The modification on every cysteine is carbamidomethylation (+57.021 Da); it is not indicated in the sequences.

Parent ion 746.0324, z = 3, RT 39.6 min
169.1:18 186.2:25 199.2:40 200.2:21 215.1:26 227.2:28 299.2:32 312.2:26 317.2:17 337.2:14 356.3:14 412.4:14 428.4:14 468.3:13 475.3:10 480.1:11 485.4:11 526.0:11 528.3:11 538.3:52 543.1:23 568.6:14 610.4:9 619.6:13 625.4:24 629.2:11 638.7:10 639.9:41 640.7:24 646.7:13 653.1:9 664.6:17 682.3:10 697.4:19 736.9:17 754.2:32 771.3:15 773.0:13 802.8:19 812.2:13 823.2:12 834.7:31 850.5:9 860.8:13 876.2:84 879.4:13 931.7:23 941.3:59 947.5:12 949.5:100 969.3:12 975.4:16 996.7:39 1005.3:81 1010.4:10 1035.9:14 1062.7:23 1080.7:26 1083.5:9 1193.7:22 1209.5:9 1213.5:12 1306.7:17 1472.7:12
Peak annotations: 199.2: a2, 227.2: b2, 312.2: y2, 356.3: b3, 485.4: b4, 538.3: y4, 639.9: y10++, 653.1: y5, 697.4: y11++, 754.2: y12++, 876.2: y14++, 1005.3: y16++
Peptide: LLEEEDLDELNIRDPEHR selected as M+1 (0.30) or LLEEEDLDELN[Deamidated]IRDPEHR (0.15)

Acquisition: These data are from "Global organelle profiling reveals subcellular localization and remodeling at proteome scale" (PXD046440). The study covers Homo sapiens and Human coronavirus OC43. Digestion of the proteins employed trypsin. Instrument used: Orbitrap Fusion Lumos. Fragmentation used: HCD. Low-resolution MS/MS; allow 0.5 m/z on fragment masses.